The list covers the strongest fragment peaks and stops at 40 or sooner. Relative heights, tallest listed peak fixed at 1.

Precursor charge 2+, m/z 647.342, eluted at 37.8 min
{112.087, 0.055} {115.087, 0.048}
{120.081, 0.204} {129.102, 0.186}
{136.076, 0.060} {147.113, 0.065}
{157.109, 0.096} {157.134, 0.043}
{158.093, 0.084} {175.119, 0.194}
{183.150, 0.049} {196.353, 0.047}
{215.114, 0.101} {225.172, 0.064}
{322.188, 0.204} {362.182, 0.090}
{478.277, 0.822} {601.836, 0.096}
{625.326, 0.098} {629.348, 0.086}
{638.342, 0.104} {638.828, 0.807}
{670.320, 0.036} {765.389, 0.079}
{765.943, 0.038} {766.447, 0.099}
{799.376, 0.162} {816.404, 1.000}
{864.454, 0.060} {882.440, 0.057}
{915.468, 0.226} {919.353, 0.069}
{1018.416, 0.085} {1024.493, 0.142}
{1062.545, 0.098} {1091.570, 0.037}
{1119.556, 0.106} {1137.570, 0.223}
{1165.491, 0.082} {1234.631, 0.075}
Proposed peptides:
1. RIC[Carbamidomethyl]VATDVFGR, 99%
Share of listed intensity explained: 75%
Cleavages seen: 8 of 10
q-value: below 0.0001
Protein's organism: Sordaria macrospora
Observed mass: 1292.669 Da
Order taken from the database: A5-D7
Fragment ions:
{112.087, 0.055}(imm R-17) {115.087, 0.048}(?)
{120.081, 0.204}(imm F) {129.102, 0.186}(?)
{136.076, 0.060}(?) {147.113, 0.065}(?)
{157.109, 0.096}(y1-18) {157.134, 0.043}(?)
{158.093, 0.084}(y1-17) {175.119, 0.194}(y1)
{183.150, 0.049}(?) {196.353, 0.047}(?)
{215.114, 0.101}(y2-17) {225.172, 0.064}(?)
{322.188, 0.204}(?) {362.182, 0.090}(y3-17)
{478.277, 0.822}(y4) {601.836, 0.096}(?)
{625.326, 0.098}(?) {629.348, 0.086}(?)
{638.342, 0.104}(p-18^2+) {638.828, 0.807}(p-17^2+)
{670.320, 0.036}(?) {765.389, 0.079}(y7)
{765.943, 0.038}(?) {766.447, 0.099}(?)
{799.376, 0.162}(b7-17) {816.404, 1.000}(b7)
{864.454, 0.060}(y8) {882.440, 0.057}(?)
{915.468, 0.226}(b8) {919.353, 0.069}(?)
{1018.416, 0.085}(?) {1024.493, 0.142}(y9)
{1062.545, 0.098}(b9) {1091.570, 0.037}(a10)
{1119.556, 0.106}(b10) {1137.570, 0.223}(y10)
{1165.491, 0.082}(?) {1234.631, 0.075}(?)

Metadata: The sample is from Sordaria macrospora. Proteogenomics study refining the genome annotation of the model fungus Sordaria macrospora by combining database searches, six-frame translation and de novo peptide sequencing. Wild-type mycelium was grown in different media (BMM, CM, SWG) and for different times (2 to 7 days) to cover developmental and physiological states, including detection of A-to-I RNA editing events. Conditions of this sample: strain: R19027 (wild type); genotype: wild type; genome: PRJNA391581; material: mycelium; time: 7 days; medium: BMM liquid medium; method: trypsin digestion, pH 8. Protease for the digest: trypsin.